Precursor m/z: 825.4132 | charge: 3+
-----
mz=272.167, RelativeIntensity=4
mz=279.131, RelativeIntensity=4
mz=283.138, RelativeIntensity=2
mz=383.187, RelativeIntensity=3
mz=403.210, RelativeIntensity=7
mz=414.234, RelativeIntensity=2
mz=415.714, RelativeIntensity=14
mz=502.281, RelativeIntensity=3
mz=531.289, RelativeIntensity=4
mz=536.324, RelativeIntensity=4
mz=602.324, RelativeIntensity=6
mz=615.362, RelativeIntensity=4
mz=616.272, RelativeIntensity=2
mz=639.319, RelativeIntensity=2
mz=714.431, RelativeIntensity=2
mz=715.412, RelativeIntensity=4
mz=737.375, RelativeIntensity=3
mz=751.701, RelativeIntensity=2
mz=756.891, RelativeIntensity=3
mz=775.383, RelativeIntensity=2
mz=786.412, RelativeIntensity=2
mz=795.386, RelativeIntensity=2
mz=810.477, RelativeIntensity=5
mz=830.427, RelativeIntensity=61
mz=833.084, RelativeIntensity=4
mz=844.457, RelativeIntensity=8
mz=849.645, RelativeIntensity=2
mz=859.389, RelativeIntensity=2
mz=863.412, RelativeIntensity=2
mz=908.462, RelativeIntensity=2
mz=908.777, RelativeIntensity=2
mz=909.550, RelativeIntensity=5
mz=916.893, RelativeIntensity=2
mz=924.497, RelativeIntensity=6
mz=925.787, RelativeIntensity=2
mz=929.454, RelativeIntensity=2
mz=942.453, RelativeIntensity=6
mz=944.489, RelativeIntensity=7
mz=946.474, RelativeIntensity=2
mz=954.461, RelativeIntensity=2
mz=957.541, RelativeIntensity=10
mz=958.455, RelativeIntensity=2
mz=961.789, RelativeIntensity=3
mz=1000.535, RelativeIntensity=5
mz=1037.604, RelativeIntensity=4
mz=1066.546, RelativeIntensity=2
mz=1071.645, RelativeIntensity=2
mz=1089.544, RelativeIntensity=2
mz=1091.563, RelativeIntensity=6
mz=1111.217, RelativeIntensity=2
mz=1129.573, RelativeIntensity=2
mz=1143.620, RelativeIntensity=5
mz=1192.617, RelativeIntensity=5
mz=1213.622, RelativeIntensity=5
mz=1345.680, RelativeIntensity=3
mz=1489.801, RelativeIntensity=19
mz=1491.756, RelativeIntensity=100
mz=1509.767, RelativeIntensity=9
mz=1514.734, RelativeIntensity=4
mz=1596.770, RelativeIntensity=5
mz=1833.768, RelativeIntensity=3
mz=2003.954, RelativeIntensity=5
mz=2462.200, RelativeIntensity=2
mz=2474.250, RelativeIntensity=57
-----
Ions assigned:
mz,ion
830.427,y8
415.714,y8^2+
1000.535,y10 +GI
1129.573,y11 +E
2003.954,y19
810.477,b7
909.550,b8 +V
1037.604,b9 +Q
1345.680,b12 +NGD[+21.9819]
2474.250,precursor
Proposed peptides:
1) IPIFPEIVQNGDEGIPAVEASEK plus a sodium ion in place of a proton (+21.982 Da), site not determined | 0.40

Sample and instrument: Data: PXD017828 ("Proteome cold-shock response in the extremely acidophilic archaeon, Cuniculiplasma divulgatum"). The sample material stems from Cuniculiplasma divulgatum. Cells bead-beaten in ammonium bicarbonate with protease inhibitors; RapiGest denaturation, DTT/iodoacetamide, overnight trypsin digestion; glycophosphorylase B standard spiked; nanoACQUITY UPLC with SYNAPT G2-Si label-free quantification. Experimental condition: strain: S5 (JCM 30642T); material: cells; medium: modified DSMZ medium 88. Digest: trypsin.